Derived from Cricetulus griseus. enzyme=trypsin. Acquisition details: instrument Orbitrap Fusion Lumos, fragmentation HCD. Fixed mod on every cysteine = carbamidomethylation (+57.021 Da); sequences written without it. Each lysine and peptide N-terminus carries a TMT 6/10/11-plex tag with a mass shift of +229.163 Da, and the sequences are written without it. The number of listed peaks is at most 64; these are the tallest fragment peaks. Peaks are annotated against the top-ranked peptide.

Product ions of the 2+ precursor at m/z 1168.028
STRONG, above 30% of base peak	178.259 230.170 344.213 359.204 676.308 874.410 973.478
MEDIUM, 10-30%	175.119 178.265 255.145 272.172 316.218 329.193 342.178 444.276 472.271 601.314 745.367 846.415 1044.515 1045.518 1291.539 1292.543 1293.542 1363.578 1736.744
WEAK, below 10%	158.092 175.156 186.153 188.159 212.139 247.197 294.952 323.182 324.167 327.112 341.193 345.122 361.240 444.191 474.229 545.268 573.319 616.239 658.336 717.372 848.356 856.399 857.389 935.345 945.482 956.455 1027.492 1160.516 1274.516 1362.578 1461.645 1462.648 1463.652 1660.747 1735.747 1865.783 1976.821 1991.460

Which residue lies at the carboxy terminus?
R = arginine.

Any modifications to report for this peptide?
No reportable modification.

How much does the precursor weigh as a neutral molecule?
2334.041 Da; that is (m/z − 1.00728) times 2.

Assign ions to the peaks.
y1 (175.119); y2 (272.172); y3 (359.204); y4 (474.229); y5 (545.268); y6 (676.308); y8 (848.356); y12 (1291.539); y13 (1362.578); y14 (1461.645); b1 (344.213); b2 (472.271); b3 (601.314); b4 (658.336); b5 (745.367); b6 (874.410); b7 (973.478); b8 (1044.515); y1-17 (158.092); y2-17 (255.145); y3-18 (341.193); y3-17 (342.178); y12-17 (1274.516); b6-18 (856.399); b6-17 (857.389); b7-17 (956.455); b8-17 (1027.492); a1 (316.218); a2 (444.276); a3 (573.319); a5 (717.372); a6 (846.415); a7 (945.482); int PSC-18 (327.112); int PSC (345.122); int PSCV (444.191); int PSCVGD (616.239); cleaved tag (230.170); b8 isotope (1045.518); y14 isotope (1462.648); y14 2nd isotope (1463.652)

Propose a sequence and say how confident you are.
NQEGSEVAPSCVGDMADSPR
P(correct): 0.99

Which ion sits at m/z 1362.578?
m/z 1362.578, ion y13, the last 13 residues (APSCVGDMADSPR), charge 1+.

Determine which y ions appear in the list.
y1, y2, y3, y4, y5, y6, y8, y12, y13 and y14.